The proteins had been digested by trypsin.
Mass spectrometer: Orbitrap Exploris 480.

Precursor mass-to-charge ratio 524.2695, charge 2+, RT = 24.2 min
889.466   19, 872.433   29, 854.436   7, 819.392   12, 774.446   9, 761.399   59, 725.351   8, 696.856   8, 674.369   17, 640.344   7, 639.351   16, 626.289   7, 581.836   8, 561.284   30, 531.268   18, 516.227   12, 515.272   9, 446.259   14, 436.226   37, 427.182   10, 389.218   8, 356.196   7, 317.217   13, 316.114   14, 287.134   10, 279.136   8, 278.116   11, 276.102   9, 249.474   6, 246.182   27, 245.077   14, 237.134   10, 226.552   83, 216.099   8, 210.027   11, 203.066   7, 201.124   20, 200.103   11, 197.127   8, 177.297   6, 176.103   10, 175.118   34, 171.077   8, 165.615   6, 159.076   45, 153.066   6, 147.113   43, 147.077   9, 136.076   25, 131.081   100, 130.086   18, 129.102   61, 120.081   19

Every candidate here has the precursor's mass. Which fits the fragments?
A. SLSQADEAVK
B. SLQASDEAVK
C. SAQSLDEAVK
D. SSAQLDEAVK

C. For the b and y ions, the match counts are 6 for A, 6 for B, 10 for C and 6 for D.

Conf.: high
Labelled peaks:
  147.113 y1
  246.182 y2
  317.217 y3
  446.259 y4
  561.284 y5
  674.369 y6
  761.399 y7
  889.466 y8
  159.076 b2
  287.134 b3
  129.102 y1-H2O
  130.086 y1-NH3
  872.433 y8-NH3
  436.226 y8-H2O++
  131.081 a2
  200.103 int AQ
  201.124 int SL
  216.099 int QS
  245.077 int DE
  316.114 int DEA